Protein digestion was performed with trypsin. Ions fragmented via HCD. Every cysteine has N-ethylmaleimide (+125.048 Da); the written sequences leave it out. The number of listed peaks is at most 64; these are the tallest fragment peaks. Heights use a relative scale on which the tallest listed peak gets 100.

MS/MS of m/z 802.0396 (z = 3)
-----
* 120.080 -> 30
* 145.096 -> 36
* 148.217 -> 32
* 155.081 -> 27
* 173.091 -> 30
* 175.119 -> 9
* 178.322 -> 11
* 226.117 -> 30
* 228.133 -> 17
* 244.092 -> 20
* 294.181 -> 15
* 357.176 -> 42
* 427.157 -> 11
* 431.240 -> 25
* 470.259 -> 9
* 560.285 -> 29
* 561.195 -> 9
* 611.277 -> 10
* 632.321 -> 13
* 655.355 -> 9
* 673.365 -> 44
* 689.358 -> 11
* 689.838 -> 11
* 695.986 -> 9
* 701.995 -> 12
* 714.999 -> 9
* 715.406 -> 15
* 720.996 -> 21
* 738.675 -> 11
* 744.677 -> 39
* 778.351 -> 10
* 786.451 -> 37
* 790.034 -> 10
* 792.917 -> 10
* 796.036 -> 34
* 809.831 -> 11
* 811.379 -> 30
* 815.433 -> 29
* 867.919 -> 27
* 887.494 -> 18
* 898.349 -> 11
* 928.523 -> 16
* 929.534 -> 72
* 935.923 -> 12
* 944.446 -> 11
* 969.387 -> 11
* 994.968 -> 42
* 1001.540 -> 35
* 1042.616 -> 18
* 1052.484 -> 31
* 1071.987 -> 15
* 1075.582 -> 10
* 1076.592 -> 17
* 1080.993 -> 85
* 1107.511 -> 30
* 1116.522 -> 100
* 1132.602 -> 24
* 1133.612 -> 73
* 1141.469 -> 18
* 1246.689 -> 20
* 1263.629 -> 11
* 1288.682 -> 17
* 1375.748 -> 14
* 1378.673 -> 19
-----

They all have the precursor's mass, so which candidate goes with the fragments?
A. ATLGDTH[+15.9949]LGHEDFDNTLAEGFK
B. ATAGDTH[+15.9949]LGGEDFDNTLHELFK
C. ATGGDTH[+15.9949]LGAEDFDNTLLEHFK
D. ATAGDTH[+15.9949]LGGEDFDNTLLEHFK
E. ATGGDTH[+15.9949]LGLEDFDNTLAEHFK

Choice D, ATAGDTH[+15.9949]LGGEDFDNTLLEHFK. Totals of matched b and y ions: 3 for A, 19 for B, 15 for C, 21 for D and 5 for E.

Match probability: 90%
Peak identities:
mz,ion
1116.522,y20²⁺
1080.993,y19²⁺
673.365,y5
994.968,y17²⁺
357.176,internal LGGE
744.677,y20³⁺
786.451,y6
145.096,a2
1001.540,y8
796.036,p-H2O³⁺
1052.484,y18²⁺
226.117,b3-H2O
1107.511,y20-H2O²⁺
811.379,y14²⁺
120.080,immonium F
173.091,b2
560.285,y4
867.919,y15²⁺
155.081,b2-H2O
431.240,y3
720.996,y19³⁺
244.092,internal AGD
1378.673,y11
1141.469,b12
887.494,y7
228.133,internal LGG
1071.987,y19-H2O²⁺
294.181,y2
632.321,y10²⁺
935.923,y16-NH3²⁺
1263.629,y10
427.157,internal GDTH[+15.9949]
944.446,y16²⁺
809.831,b16²⁺
689.838,y11²⁺
655.355,y5-H2O